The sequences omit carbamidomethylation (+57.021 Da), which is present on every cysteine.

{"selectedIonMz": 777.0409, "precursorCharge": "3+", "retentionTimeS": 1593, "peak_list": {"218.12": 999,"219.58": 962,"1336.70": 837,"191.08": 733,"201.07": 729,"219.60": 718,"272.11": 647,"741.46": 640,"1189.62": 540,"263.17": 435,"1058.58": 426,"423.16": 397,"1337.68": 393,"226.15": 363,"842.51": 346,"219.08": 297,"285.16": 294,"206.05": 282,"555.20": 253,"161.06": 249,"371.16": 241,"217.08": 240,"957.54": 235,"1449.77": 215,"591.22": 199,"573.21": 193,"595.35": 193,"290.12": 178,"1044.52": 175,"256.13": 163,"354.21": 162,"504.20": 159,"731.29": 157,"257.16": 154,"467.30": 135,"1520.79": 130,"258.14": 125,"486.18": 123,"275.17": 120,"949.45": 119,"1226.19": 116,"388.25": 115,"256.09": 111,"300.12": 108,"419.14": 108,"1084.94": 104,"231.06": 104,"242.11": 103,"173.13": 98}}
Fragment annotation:
a2	191.08
b2-H2O	201.07
internal DT	217.08
b2	219.08
internal PK	226.15
y2-H2O	257.16
y2-NH3	258.14
b3-H2O	272.11
y2	275.17
b3	290.12
internal PKQ	354.21
y3	388.25
internal SDDT	419.14
internal PKQI	467.30
y6	741.46
y7	842.51
y8	957.54
y9	1058.58
y10	1189.62
y11	1336.70
y12	1449.77
y13	1520.79
First choice: MSASDDTTAIFMTDTPKQIQK
P(correct): 0.99
Modifications: none; Molecular formula: C98H161N25O36S2; Monoisotopic mass: 2328.0977 Da; Explained intensity: 50%; Bond coverage: 12 of 20; Precursor neutral mass: 2328.101 Da; Stretches of unproven order: M1-S2, S4-T8, P16-Q18, Q20-K21

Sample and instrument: This sample is of Saccharomyces cerevisiae origin. Sample details: strain: BY4741; material: anti-HA immunoprecipitate of cell lysate; genotype: wild type; treatment: anti-HA immunoprecipitation; medium: YPD; extract: in-gel tryptic digest. Enzyme used for proteolysis: trypsin. Fragmentation by HCD; spectra measured on Q Exactive HF.